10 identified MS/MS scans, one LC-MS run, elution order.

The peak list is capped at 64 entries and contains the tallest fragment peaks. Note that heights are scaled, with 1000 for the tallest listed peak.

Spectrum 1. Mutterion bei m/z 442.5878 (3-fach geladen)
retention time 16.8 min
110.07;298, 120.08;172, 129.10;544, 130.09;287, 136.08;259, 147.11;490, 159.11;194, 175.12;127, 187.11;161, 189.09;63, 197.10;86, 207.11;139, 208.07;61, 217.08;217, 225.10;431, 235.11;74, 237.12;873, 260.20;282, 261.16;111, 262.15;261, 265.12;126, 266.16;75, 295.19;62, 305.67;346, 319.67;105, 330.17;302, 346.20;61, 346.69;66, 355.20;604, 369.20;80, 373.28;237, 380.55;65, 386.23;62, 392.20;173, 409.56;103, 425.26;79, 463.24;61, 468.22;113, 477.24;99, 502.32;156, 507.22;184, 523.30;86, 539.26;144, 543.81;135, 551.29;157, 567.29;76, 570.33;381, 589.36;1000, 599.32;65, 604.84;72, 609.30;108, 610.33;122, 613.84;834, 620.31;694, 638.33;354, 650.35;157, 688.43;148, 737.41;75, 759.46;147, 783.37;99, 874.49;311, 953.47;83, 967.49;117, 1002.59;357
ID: VSHKDAVSELLK
ID confidence: 99%
PTMs: none
Monoisotopic mass: 1324.7351 Da
Cleavages seen: 11 of 11
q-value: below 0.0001
Interpreted peaks:
m/z 589.36: y_5
m/z 613.84: y_11^2
m/z 129.10: y_1-18
m/z 147.11: y_1
m/z 225.10: internal-SH
m/z 570.33: y_10^2
m/z 1002.59: y_9
m/z 638.33: b_6
m/z 874.49: y_8
m/z 330.17: internal-SEL
m/z 110.07: imm H
m/z 130.09: y_1-17
m/z 260.20: y_2
m/z 373.28: y_3
m/z 217.08: internal-SE
m/z 159.11: a_2
m/z 187.11: b_2
m/z 502.32: y_4
m/z 688.43: y_6
m/z 759.46: y_7
m/z 610.33: a_6
m/z 468.22: internal-SHKD
m/z 319.67: b_6^2
m/z 409.56: y_11^3
m/z 477.24: b_9^2
m/z 197.10: internal-SH-28
m/z 953.47: b_9
m/z 369.20: b_7^2
m/z 567.29: b_5
m/z 266.16: internal-HK
m/z 604.84: y_11-18^2
m/z 380.55: y_10^3
m/z 189.09: internal-SE-28
m/z 295.19: y_5^2
Likely co-fragmented peptide: TYLDMNK/2 at m/z 442.71, with y_2 261.16, b_2 265.12, y_3 392.20, y_4 507.22, y_5 620.31, y_6 783.37

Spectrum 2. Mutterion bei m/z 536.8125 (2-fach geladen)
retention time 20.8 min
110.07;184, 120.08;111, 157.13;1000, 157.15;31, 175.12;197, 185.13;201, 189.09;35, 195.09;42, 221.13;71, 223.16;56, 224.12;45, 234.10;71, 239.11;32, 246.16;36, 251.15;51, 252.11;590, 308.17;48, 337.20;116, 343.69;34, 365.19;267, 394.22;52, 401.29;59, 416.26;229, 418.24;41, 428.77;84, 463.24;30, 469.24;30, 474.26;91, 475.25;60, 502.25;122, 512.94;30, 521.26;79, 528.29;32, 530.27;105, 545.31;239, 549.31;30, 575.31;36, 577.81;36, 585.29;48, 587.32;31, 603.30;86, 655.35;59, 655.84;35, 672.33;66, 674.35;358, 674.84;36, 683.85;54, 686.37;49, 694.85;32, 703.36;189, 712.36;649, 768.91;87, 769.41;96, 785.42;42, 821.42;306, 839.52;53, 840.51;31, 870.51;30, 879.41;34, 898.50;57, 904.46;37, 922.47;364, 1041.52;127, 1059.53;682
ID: SEAIRDLIR
ID confidence: 90%
PTMs: none
Monoisotopic mass: 1071.6037 Da
Cleavages seen: 4 of 8
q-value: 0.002
Taxon: Nitratidesulfovibrio vulgaris
Interpreted peaks:
m/z 175.12: y_1
m/z 428.77: y_7^2
m/z 672.33: b_6
m/z 401.29: y_3
m/z 898.50: b_8
m/z 839.52: y_7-17
m/z 785.42: b_7
m/z 189.09: a_2
m/z 870.51: a_8
Likely co-fragmented peptide: ALGGHIHTFEEGLAR/3 at m/z 536.62, with b_2 185.13, y_2 246.16, y_4 416.26, y_5 545.31, b_6 549.31, y_6 674.35, y_7 821.42, y_8 922.47, y_9 1059.53

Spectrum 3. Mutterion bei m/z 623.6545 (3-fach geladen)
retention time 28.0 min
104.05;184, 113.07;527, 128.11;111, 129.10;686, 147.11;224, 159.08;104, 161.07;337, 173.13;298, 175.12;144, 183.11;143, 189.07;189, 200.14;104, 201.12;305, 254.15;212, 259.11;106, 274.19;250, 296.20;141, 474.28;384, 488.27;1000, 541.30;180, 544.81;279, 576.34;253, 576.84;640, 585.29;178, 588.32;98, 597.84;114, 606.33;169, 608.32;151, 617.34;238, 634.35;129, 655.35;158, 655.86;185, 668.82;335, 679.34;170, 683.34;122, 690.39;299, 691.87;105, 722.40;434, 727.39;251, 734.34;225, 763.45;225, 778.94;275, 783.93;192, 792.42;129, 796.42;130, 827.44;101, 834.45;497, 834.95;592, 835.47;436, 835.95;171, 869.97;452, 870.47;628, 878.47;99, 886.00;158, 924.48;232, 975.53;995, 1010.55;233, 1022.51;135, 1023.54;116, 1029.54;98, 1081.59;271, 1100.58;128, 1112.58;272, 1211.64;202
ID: GMSGNLDIAGGTAHIPVMK
ID confidence: 90%
PTMs: none
Monoisotopic mass: 1867.9284 Da
Cleavages seen: 7 of 18
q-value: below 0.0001
Taxon: Nitratidesulfovibrio vulgaris
Interpreted peaks:
m/z 129.10: y_1-18
m/z 474.28: y_4
m/z 161.07: a_2
m/z 1081.59: y_11
m/z 1010.55: y_10
m/z 147.11: y_1
m/z 189.07: b_2
m/z 655.86: y_13^2 iso1
m/z 104.05: imm M
m/z 541.30: y_11^2
m/z 655.35: y_13^2
m/z 597.84: y_12^2
Likely co-fragmented peptide: VTGSSEVVGDIHPEFLGK/3 at m/z 624.33, with b_2 201.12, y_6 690.39, y_7 827.44, y_10 1112.58, y_11 1211.64

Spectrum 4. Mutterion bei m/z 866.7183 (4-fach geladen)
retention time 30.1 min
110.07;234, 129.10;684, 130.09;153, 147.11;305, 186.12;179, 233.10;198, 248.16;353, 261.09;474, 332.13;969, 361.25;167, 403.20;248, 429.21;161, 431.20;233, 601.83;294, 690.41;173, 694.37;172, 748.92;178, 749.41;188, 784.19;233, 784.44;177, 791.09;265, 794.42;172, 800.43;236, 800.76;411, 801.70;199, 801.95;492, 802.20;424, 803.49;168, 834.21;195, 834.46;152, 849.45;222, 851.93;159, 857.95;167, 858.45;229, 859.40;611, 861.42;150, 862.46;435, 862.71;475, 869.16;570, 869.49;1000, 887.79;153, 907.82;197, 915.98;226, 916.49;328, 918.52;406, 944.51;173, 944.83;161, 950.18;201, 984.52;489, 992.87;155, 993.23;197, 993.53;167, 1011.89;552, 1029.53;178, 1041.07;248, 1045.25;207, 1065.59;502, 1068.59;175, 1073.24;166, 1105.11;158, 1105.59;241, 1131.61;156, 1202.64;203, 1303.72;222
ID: MEAVGKQDPSVIKLHKDSINAHFDILSELTK
ID confidence: 99%
PTMs: none
Monoisotopic mass: 3462.8181 Da
Cleavages seen: 21 of 30
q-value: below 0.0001
Taxon: Methanococcus maripaludis
Interpreted peaks:
m/z 869.49: y_23^3 iso1
m/z 332.13: b_3
m/z 129.10: y_1-18
m/z 859.40: b_8
m/z 869.16: y_23^3
m/z 1011.89: y_27^3
m/z 1065.59: y_9
m/z 984.52: y_17^2
m/z 862.71: p-17^4 iso1
m/z 261.09: b_2
m/z 862.46: p-17^4
m/z 918.52: y_8
m/z 248.16: y_2
m/z 147.11: y_1
m/z 601.83: y_10^2
m/z 403.20: a_4
m/z 1041.07: y_18^2
m/z 800.43: b_22^3
m/z 110.07: imm H
m/z 431.20: b_4
m/z 915.98: y_16^2
m/z 849.45: b_23^3
m/z 1202.64: y_10
m/z 950.18: y_25^3
m/z 233.10: a_2
m/z 749.41: b_14^2 iso1
m/z 186.12: internal-GK
m/z 748.92: b_14^2
m/z 1068.59: y_29^3
m/z 690.41: y_6
m/z 694.37: y_12^2
m/z 794.42: y_14^2
m/z 803.49: y_7
m/z 361.25: y_3
m/z 429.21: internal-GKQD
m/z 851.93: y_15^2
m/z 1105.11: y_19^2
m/z 1131.61: b_21^2
m/z 992.87: y_26^3
m/z 130.09: y_1-17
m/z 887.79: b_24^3

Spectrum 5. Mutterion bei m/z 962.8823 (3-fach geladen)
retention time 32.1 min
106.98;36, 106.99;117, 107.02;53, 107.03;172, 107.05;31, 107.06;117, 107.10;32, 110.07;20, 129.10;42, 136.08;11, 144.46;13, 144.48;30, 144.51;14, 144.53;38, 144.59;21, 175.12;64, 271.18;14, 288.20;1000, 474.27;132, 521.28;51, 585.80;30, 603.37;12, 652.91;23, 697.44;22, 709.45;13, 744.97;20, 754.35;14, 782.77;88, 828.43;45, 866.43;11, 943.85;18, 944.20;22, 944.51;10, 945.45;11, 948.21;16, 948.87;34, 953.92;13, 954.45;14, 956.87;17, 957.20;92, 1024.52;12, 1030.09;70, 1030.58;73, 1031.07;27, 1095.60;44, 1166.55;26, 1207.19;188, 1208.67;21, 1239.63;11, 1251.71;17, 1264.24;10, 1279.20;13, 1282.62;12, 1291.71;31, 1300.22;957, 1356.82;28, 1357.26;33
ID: ALKLDRPQGLLVIAVEEGRPAADADIR
ID confidence: 90%
PTMs: none
Monoisotopic mass: 2885.6087 Da
Cleavages seen: 11 of 26
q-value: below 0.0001
Taxon: Nitratidesulfovibrio vulgaris
Interpreted peaks:
m/z 288.20: y_2
m/z 1300.22: b_25^2
m/z 1207.19: b_23^2
m/z 474.27: y_4
m/z 957.20: p-17^3
m/z 175.12: y_1
m/z 521.28: y_10^2
m/z 828.43: y_8
m/z 1095.60: y_21^2
m/z 1291.71: b_25-17^2
m/z 585.80: y_11^2
m/z 652.91: b_12^2
m/z 697.44: b_6
m/z 744.97: b_14^2
m/z 956.87: p-18^3
m/z 271.18: y_2-17
m/z 1279.20: y_24-17^2
m/z 709.45: b_13^2
m/z 603.37: b_11^2
m/z 1024.52: y_10-17
m/z 1282.62: y_12-17

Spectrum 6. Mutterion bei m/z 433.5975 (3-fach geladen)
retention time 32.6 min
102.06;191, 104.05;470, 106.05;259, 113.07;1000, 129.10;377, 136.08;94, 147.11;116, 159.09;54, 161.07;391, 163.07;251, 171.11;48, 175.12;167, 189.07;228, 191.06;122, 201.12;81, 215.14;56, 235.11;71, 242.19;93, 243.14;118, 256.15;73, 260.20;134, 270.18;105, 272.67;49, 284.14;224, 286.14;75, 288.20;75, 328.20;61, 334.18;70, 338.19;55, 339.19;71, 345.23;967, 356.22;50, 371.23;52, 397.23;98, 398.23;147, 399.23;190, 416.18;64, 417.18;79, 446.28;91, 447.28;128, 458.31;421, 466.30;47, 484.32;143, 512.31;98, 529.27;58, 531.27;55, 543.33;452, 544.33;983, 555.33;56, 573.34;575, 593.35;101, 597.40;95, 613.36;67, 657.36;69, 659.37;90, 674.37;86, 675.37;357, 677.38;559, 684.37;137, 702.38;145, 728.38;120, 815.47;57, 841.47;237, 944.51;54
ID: IKLELEDLGLR
ID confidence: 99%
PTMs: none
Monoisotopic mass: 1297.7606 Da
Cleavages seen: 10 of 10
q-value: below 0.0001
Taxon: Nitratidesulfovibrio vulgaris
Interpreted peaks:
m/z 345.23: y_3
m/z 573.34: y_5
m/z 458.31: y_4
m/z 841.47: b_7
m/z 102.06: imm E
m/z 399.23: internal-DLGL
m/z 175.12: y_1
m/z 702.38: y_6
m/z 484.32: b_4
m/z 684.37: y_6-18
m/z 593.35: y_10^2
m/z 597.40: b_5
m/z 242.19: b_2
m/z 288.20: y_2
m/z 286.14: internal-DLG
m/z 328.20: y_3-17
m/z 815.47: y_7
m/z 555.33: y_5-18
m/z 944.51: y_8
m/z 371.23: internal-KLE
m/z 356.22: internal-LEL
m/z 466.30: b_4-18

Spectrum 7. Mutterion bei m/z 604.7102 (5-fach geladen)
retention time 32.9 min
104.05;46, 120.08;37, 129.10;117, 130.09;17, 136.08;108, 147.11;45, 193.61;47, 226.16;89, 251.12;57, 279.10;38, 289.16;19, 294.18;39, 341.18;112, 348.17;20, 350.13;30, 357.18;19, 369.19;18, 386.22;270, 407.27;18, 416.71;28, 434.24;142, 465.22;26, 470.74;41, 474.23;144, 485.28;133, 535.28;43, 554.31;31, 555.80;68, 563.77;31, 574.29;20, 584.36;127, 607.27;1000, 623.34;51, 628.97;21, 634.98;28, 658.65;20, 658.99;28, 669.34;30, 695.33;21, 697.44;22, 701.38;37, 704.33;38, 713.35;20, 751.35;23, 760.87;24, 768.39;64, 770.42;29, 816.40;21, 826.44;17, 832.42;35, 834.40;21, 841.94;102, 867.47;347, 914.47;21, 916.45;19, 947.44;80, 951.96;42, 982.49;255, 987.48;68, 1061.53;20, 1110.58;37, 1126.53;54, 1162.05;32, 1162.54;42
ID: RGHNFTLNADFDKVDTAAYDALVVPGGR
ID confidence: 90%
PTMs: none
Monoisotopic mass: 3018.4948 Da
Cleavages seen: 13 of 27
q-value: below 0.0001
Taxon: Nitratidesulfovibrio vulgaris
Interpreted peaks:
m/z 386.22: y_4
m/z 485.28: y_5
m/z 584.36: y_6
m/z 136.08: imm Y
m/z 987.48: b_18^2
m/z 1126.53: b_10
m/z 193.61: y_4^2
m/z 951.96: b_17^2
m/z 470.74: b_8^2
m/z 120.08: imm F
m/z 1162.05: b_21^2
m/z 563.77: b_10^2
m/z 350.13: internal-AYD
m/z 658.99: b_18^3 iso1
m/z 634.98: b_17^3
m/z 751.35: b_20^3
m/z 697.44: y_7
m/z 713.35: b_6
m/z 348.17: b_6-18^2
m/z 658.65: b_18^3
m/z 916.45: b_16^2
m/z 357.18: b_6^2
m/z 289.16: y_3
m/z 369.19: y_4-17
m/z 826.44: b_7
Likely co-fragmented peptide: MFGRDPKDPFSEIFK/3 at m/z 605.31, with y_1 147.11, y_2 294.18, y_3 407.27, b_5 607.27, y_5 623.34, y_6 770.42, b_7 832.42, y_7 867.47, b_8 947.44, y_8 982.49, y_9 1110.58

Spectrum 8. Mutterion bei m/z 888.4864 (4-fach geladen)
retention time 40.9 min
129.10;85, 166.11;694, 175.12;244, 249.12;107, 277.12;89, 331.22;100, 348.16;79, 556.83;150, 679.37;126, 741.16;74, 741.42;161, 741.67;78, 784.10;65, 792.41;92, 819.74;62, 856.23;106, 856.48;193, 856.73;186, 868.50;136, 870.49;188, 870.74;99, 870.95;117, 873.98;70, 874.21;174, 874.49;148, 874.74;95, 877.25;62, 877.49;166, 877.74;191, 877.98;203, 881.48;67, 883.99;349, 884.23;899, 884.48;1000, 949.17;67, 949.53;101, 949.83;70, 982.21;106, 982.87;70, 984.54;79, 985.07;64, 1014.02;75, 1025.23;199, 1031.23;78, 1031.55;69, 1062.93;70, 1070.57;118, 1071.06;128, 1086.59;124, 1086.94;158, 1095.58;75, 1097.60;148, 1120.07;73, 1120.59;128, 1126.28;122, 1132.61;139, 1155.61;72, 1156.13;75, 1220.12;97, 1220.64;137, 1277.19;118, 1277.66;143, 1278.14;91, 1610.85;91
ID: EFAIEVNEIRRPEVESQLVAENIALQLERR
ID confidence: 90%
PTMs: none
Monoisotopic mass: 3549.8903 Da
Cleavages seen: 15 of 29
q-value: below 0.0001
Taxon: Nitratidesulfovibrio vulgaris
Interpreted peaks:
m/z 884.48: p-17^4 iso1
m/z 884.23: p-17^4
m/z 166.11: y_2^2
m/z 883.99: p-18^4
m/z 175.12: y_1
m/z 856.48: y_29^4 iso1
m/z 870.49: y_15^2
m/z 856.73: y_29^4 iso2
m/z 556.83: y_9^2
m/z 1097.60: y_19^2
m/z 868.50: y_7-17
m/z 679.37: b_11^2
m/z 1126.28: b_29^3
m/z 1070.57: b_18^2
m/z 249.12: a_2
m/z 856.23: y_29^4
m/z 331.22: y_2
m/z 1220.12: b_21^2
m/z 792.41: b_13^2
m/z 1610.85: b_28^2
m/z 277.12: b_2
m/z 348.16: b_3
m/z 984.54: y_17^2
m/z 1031.23: b_27^3
m/z 1014.02: b_17^2
m/z 1120.07: b_19^2
m/z 1155.61: b_20^2
m/z 784.10: y_20^3

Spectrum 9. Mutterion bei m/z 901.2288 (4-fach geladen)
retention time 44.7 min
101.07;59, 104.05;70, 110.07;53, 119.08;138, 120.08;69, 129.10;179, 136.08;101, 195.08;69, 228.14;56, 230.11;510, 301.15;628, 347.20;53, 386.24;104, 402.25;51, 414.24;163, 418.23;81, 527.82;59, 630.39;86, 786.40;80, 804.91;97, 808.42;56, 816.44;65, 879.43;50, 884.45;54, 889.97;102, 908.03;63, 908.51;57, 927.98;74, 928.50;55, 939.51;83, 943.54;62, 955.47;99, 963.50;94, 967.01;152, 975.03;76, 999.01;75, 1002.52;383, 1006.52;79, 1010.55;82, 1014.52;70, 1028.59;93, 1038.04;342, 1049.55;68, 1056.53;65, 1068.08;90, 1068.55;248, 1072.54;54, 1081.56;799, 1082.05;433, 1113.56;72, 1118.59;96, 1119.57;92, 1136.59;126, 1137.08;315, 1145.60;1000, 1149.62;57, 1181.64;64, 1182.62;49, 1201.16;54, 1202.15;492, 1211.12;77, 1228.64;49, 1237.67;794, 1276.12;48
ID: GVAAYVDHAAILGQTDAAVFGFLHKGLAAGYDGVAR
ID confidence: 90%
PTMs: none
Monoisotopic mass: 3600.8478 Da
Cleavages seen: 16 of 35
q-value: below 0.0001
Taxon: Nitratidesulfovibrio vulgaris
Interpreted peaks:
m/z 1068.55: b_11
m/z 129.10: a_2
m/z 889.97: y_17^2
m/z 136.08: imm Y
m/z 955.47: b_10
m/z 1118.59: y_22^2
m/z 1119.57: b_34^3
m/z 939.51: y_18^2
m/z 1010.55: y_20^2
m/z 1211.12: y_24^2
m/z 975.03: y_19^2
m/z 1014.52: b_21^2
m/z 120.08: imm F
m/z 1049.55: y_11
m/z 816.44: y_16^2
m/z 1181.64: b_12
m/z 101.07: imm Q
m/z 228.14: b_3
m/z 110.07: imm H
m/z 402.25: y_4
m/z 879.43: y_9
m/z 1182.62: y_23^2
Likely co-fragmented peptide: TQAIQSAAESTEMLLRIDDVIAAEK/3 at m/z 901.80, with b_2 230.11, b_3 301.15, y_3 347.20, b_4 414.24, y_4 418.23, y_6 630.39

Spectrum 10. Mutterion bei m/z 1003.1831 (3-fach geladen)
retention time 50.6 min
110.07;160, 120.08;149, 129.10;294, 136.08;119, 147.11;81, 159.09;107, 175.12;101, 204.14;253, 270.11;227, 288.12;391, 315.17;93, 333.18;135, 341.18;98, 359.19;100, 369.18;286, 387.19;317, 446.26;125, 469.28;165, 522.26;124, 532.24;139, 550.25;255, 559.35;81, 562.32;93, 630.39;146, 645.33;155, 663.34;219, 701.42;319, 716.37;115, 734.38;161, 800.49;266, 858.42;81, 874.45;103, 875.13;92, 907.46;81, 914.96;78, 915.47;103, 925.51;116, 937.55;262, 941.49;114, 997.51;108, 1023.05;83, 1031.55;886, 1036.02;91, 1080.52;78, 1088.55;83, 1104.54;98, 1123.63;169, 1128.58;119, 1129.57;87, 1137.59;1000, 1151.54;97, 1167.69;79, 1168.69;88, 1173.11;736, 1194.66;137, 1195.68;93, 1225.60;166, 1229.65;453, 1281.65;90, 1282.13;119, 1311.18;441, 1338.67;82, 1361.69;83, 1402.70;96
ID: ADTVYLAPDPDREGEAIAWHVAALIEGK
ID confidence: 99%
PTMs: none
Monoisotopic mass: 3006.5087 Da
Cleavages seen: 18 of 27
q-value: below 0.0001
Taxon: Nitratidesulfovibrio vulgaris
Interpreted peaks:
m/z 1137.59: y_21^2
m/z 1031.55: y_19^2
m/z 1173.11: y_22^2
m/z 1229.65: y_23^2
m/z 1311.18: y_24^2
m/z 288.12: b_3
m/z 701.42: y_7
m/z 387.19: b_4
m/z 129.10: y_1-18
m/z 369.18: b_4-18
m/z 800.49: y_8
m/z 937.55: y_9
m/z 550.25: b_5
m/z 204.14: y_2
m/z 270.11: b_3-18
m/z 663.34: b_6
m/z 1123.63: y_10
m/z 469.28: y_9^2
m/z 734.38: b_7
m/z 110.07: imm H
m/z 645.33: b_6-18
m/z 630.39: y_6
m/z 532.24: b_5-18
m/z 1194.66: y_11
m/z 333.18: y_3
m/z 446.26: y_4
m/z 522.26: a_5
m/z 1128.58: y_21-18^2
m/z 136.08: imm Y
m/z 925.51: y_17^2
m/z 716.37: b_7-18
m/z 997.51: p-17^3
m/z 159.09: imm W
m/z 359.19: a_4
m/z 1104.54: b_20^2
m/z 1402.70: b_26^2
m/z 562.32: y_10^2
m/z 315.17: y_3-18
m/z 1281.65: b_24^2
m/z 1023.05: y_19-17^2
m/z 559.35: y_5
m/z 147.11: y_1

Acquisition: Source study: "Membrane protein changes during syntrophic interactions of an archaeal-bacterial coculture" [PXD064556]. The study covers Nitratidesulfovibrio vulgaris str. Hildenborough and Methanococcus maripaludis S2. Enzyme used for proteolysis: trypsin. Data were collected with HCD fragmentation on Orbitrap Exploris 480.